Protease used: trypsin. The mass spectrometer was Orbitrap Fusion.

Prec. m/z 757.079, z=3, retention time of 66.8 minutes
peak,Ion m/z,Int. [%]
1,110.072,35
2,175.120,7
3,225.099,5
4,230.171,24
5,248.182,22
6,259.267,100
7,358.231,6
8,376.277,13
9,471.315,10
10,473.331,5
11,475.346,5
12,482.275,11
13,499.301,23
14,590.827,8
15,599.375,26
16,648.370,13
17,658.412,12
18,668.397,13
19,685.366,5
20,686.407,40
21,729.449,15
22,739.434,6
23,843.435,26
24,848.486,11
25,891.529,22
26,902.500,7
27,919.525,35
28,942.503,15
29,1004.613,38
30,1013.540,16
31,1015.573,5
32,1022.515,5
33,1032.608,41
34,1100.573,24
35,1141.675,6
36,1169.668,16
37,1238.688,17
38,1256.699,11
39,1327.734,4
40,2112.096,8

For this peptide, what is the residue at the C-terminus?
R = arginine.

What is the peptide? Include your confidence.
1. [+229.1629]-RFDLSALHSAVSAGEPLNR	near certain

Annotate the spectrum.
b7 1032.61; a7 1004.61; b6 919.53; H immonium 110.07; y8 843.44; y11 1100.57; tag ion 230.17; y4 499.30; a6 891.53; b9-H2O 1238.69; b8 1169.67; y10 1013.54; y9 942.50; b3 648.37; b9 1256.70; y4-NH3 482.28; b5 848.49; y1 175.12; b6-NH3 902.50; a8 1141.68; y6 685.37; b7-NH3 1015.57; internal-HS 225.10; b10 1327.73

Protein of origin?
Uncharacterized acyl--CoA ligase YtcI (ytcI, C0SPB0), residues 283 to 301.

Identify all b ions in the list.
b3, b5, b6, b7, b8, b9 and b10.